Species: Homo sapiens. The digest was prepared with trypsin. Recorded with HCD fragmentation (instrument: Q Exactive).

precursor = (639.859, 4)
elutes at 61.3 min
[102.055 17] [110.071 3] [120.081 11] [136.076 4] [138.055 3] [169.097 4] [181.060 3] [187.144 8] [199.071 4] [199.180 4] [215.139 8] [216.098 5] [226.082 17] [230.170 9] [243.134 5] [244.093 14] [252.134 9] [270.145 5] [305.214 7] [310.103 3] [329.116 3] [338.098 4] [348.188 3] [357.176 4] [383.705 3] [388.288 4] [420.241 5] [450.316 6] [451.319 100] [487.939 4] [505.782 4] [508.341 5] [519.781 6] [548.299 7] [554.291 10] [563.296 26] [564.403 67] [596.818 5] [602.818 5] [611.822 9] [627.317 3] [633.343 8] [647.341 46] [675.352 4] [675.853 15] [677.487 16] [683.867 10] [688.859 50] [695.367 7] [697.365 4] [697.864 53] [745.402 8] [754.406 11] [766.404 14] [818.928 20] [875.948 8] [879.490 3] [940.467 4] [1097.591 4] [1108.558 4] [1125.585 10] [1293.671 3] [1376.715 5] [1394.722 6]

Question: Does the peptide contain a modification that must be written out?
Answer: Yes. Modification(s): a TMTpro tag on the N-terminus and a TMTpro tag on K17.

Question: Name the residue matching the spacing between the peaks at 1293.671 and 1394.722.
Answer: gap=101.051; residue=threonine (T); residue mass=101.048

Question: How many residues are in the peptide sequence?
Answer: 17 residues in total.

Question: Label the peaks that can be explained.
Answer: 102.055 immonium E; 120.081 immonium F; 169.097 int PA; 187.144 int TI-CO; 215.139 int TI; 216.098 int EN-CO; 226.082 int EN-H2O; 243.134 int IE; 244.093 int EN; 252.134 int PAT-H2O; 270.145 int PAT; 305.214 cleaved tag; 357.176 int IEN; 420.241 b1; 451.319 y1; 519.781 b6++; 554.291 b7-H2O++; 563.296 b7++; 564.403 y2; 602.818 b8-H2O++; 611.822 b8++; 647.341 b9++; 677.487 y3; 688.859 b10-H2O++; 697.864 b10++; 745.402 b11-H2O++; 754.406 b11++; 818.928 b12++; 875.948 b13++; 940.467 b14++; 1097.591 a7; 1108.558 b7-NH3; 1125.585 b7; 1293.671 b9; 1376.715 b10-H2O; 1394.722 b10

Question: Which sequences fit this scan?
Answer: {"(tmtpro)-DRDVTFSPATIENELIK(tmtpro)": 0.99}